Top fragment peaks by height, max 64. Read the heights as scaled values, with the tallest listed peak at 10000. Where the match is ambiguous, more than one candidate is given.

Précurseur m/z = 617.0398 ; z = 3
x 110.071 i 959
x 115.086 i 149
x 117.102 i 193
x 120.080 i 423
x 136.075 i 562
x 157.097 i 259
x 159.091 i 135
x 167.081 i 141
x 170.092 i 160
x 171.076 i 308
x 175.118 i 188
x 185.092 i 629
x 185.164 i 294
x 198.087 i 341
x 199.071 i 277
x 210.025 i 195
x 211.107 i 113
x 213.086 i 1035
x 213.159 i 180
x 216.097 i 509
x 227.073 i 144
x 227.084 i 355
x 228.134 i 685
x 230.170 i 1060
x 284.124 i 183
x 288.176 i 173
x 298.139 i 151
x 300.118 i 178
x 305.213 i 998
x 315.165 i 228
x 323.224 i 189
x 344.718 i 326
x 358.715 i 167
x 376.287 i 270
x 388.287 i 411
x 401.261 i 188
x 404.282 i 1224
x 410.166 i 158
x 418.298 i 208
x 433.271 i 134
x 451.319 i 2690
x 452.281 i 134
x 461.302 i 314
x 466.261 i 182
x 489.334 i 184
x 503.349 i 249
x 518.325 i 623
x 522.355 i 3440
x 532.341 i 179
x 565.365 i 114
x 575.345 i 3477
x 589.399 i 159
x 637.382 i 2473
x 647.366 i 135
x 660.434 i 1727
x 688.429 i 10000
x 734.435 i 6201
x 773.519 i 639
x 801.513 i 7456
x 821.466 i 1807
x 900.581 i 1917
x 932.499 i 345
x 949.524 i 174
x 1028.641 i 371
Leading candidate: [TMTpro]-VGGGLLVQSPDAK[TMTpro]
How sure: very high
Calculated monoisotopic mass: 1848.0966 Da; Explained intensity: 86%; Bond coverage: 12 of 12; Order taken from the database: none
Peak annotations: 451.319 = y1; 522.355 = y2; 637.382 = y3; 734.435 = y4; 821.466 = y5; 949.524 = y6; 404.282 = b1; 461.302 = b2; 518.325 = b3; 575.345 = b4; 688.429 = b5; 801.513 = b6; 900.581 = b7; 1028.641 = b8; 358.715 = y4-H2O++; 932.499 = y6-NH3; 466.261 = y6-H2O++; 376.287 = a1; 660.434 = a5; 773.519 = a6; 157.097 = int(SP-CO); 167.081 = int(SP-H2O); 185.092 = int(SP); 185.164 = int(LV-CO); 198.087 = int(QS-H2O); 213.086 = int(PD); 213.159 = int(LV); 216.097 = int(QS); 228.134 = int(VQ); 284.124 = int(PDA); 300.118 = int(SPD); 315.165 = int(VQS); 305.213 = whole tag

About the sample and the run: For digestion, trypsin was used. Which instrument? Orbitrap Exploris 480. Where isotope peaks gave a fragment's charge, it was converted to its singly charged m/z.